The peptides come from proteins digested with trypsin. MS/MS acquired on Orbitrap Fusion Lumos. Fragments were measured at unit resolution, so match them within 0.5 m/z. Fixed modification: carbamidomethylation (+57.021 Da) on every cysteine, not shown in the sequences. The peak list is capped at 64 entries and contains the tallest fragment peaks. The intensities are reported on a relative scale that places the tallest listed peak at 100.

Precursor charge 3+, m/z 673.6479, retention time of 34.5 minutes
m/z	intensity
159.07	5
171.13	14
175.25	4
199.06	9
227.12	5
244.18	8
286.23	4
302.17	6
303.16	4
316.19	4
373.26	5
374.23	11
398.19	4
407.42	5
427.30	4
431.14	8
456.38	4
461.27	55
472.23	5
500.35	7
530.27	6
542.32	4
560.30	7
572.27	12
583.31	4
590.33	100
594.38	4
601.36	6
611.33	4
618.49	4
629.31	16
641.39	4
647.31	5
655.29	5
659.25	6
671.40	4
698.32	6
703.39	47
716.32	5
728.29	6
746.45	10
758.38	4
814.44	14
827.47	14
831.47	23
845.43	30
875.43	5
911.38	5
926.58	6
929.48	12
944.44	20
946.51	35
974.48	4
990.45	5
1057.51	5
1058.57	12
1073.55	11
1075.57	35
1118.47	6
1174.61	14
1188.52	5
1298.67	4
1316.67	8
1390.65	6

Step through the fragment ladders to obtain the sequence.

Precursor record: m/z 673.6479 | charge 3+ | neutral mass 2017.922 Da.

y series from the C-terminal end, starting value H2O + H+ (19.018):
y1 175.25: +156.23 = R
y3 374.23: +198.98 = a gap consistent with A + K/Q
y4 461.27: +87.04 = S
y5 590.33: +129.06 = E
y6 703.39: +113.06 = L/I
y7 831.47: +128.08 = K/Q
y8 946.51: +115.04 = D
y9 1075.57: +129.06 = E
y10 1174.61: +99.04 = V
y12 1390.65: +216.04 = a gap consistent with D + T, or E + S
Taking the last y ion from MH+ leaves 628.28 = a gap, left open

The b ladder begins at 1.007 (a proton) and is read from the N-terminus:
b2 199.06: +198.05 = a gap consistent with P + T, or V + V
b4 500.35: +301.29 = a gap consistent with D + W
b5 629.31: +128.96 = E
b6 716.32: +87.01 = S
b7 845.43: +129.11 = E
b8 944.44: +99.01 = V
b9 1073.55: +129.11 = E
b10 1188.52: +114.97 = D
b11 1316.67: +128.15 = K/Q

Reading, N- to C-terminus: [198.05 Da][301.29 Da]ESEVED(K/Q)LES[198.98 Da]R (unresolved stretches are given as masses). L stands for leucine or isoleucine, which have the same mass.

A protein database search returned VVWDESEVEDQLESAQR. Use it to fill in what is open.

198.05: VV, 198.137 by calculation
301.29: WD, 301.106 by calculation
198.98: AQ, 199.096 by calculation
Whole peptide: calculated 2017.923 Da, measured 2017.922.

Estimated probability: 0.99
Fragment matches:
mz,ion
590.33,y_5
461.27,y_4
703.39,y_6
1075.57,y_9
946.51,y_8
845.43,b_7
831.47,y_7
944.44,b_8
629.31,b_5
171.13,a_2
1174.61,y_10
814.44,y_7-NH3 or b_14-H2O^2
827.47,b_7-H2O
572.27,y_5-H2O
929.48,y_8-NH3
1058.57,y_9-NH3
374.23,y_3
1073.55,b_9
199.06,b_2
1316.67,b_11
500.35,b_4
698.32,b_6-H2O
1390.65,y_12
601.36,a_5
1188.52,b_10
159.07,imm W
716.32,b_6
1057.51,y_9-H2O
286.23,y_2-NH3
1298.67,b_11-H2O
175.25,y_1
611.33,b_5-H2O